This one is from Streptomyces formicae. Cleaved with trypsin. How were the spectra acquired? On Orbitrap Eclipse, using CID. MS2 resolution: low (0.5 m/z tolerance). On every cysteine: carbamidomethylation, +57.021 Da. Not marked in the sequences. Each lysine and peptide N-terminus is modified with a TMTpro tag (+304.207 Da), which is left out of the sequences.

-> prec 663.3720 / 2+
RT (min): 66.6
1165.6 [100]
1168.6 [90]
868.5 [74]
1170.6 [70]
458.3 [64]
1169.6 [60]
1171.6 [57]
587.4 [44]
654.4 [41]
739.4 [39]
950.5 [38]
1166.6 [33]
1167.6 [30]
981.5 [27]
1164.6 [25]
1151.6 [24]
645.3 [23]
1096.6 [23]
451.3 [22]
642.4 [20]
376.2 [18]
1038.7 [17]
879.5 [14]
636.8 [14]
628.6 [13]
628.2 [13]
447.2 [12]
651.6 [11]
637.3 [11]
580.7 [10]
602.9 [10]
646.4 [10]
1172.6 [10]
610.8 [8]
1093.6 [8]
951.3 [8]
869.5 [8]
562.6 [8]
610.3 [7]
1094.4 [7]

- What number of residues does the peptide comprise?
  9 residues long.

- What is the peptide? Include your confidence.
  AAYEELGLR, very strong, 99%

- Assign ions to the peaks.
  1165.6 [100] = unknown
1168.6 [90] = unknown
868.5 [74] = b5+
1170.6 [70] = unknown
458.3 [64] = y4+
1169.6 [60] = unknown
1171.6 [57] = unknown
587.4 [44] = y5+
654.4 [41] = precursor-H2O++
739.4 [39] = b4+
950.5 [38] = y8+
1166.6 [33] = unknown
1167.6 [30] = unknown
981.5 [27] = b6+
1164.6 [25] = unknown
1151.6 [24] = b8+
645.3 [23] = unknown
1096.6 [23] = unknown
451.3 [22] = unknown
642.4 [20] = unknown
376.2 [18] = b1+
1038.7 [17] = b7+
879.5 [14] = y7+
636.8 [14] = unknown
628.6 [13] = unknown
628.2 [13] = unknown
447.2 [12] = b2+
651.6 [11] = unknown
637.3 [11] = unknown
580.7 [10] = unknown
602.9 [10] = unknown
646.4 [10] = unknown
1172.6 [10] = unknown
610.8 [8] = unknown
1093.6 [8] = unknown
951.3 [8] = y8+ 13C
869.5 [8] = b5+ 13C
562.6 [8] = unknown
610.3 [7] = b3+
1094.4 [7] = unknown

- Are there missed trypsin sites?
  There are none.

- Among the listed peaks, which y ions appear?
  y4, y5, y7 and y8.

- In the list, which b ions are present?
  b1, b2, b3, b4, b5, b6, b7 and b8.